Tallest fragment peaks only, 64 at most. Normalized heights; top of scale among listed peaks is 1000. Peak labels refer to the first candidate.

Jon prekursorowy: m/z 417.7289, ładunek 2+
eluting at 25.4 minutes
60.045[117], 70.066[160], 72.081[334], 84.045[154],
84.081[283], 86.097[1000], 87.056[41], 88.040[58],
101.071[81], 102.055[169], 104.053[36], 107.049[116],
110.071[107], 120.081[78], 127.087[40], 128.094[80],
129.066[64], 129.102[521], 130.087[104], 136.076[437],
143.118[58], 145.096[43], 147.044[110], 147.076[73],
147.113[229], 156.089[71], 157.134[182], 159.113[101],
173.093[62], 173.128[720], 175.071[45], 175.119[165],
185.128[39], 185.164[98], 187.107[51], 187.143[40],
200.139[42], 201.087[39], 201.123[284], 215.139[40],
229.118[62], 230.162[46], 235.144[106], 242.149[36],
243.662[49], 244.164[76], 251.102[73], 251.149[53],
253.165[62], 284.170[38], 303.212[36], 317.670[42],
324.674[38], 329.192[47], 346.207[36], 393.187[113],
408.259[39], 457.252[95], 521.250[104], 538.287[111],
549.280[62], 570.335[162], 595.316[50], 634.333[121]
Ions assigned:
  60.05 a1
  84.05 imm(Q-NH3)
  86.10 imm(L/I)
  101.07 imm(Q)
  104.05 imm(M)
  173.13 a2
  175.12 y1
  201.12 b2
  317.67 y5(2+)
  329.19 y3-CH4SO
  393.19 y3
  457.25 y4-CH4SO
  521.25 y4
  570.34 y5-CH4SO
  634.33 y5
Proposed peptide: SILQAM(ox)R - 98%
Modifications: oxidation on M6
Calculated mass: 833.4429 Da
Bond coverage: 4 of 6
Protein: Asparagine--tRNA ligase, cytoplasmic (100117945, A0A7M7Q0Y8)
Protein's organism: Nasonia vitripennis
Precursor neutral mass: 833.443 Da

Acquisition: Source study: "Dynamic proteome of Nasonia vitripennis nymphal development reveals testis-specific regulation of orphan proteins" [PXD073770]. Biological source: Nasonia vitripennis. The protease used was trypsin. Tandem mass spectra were obtained on Q Exactive HF.